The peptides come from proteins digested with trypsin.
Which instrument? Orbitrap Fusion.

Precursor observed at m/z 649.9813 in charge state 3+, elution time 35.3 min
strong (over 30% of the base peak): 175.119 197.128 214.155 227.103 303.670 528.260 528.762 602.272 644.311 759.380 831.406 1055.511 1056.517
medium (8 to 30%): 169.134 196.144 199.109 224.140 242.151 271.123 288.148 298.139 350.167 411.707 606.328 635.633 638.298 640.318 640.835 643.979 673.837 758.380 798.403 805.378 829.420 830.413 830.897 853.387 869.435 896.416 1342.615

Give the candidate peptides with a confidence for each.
{"MRGQEPVAQETDSTSRR": "99%"}

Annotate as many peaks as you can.
303.670 y5^2+ | 602.272 b5 | 644.311 parent-NH3^3+ | 175.119 y1 | 831.406 y15^2+ isotope | 350.167 b6^2+ | 830.897 y15^2+ | 798.403 b7 | 673.837 y12^2+ | 1342.615 b12 | 411.707 y7^2+ | 271.123 b2-NH3 | 869.435 b8 | 643.979 parent-H2O^3+ | 288.148 b2 | 805.378 y7-NH3 | 606.328 y5

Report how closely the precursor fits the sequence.
Using the theoretical m/z of 649.9816, one obtains an error of -0.4 ppm.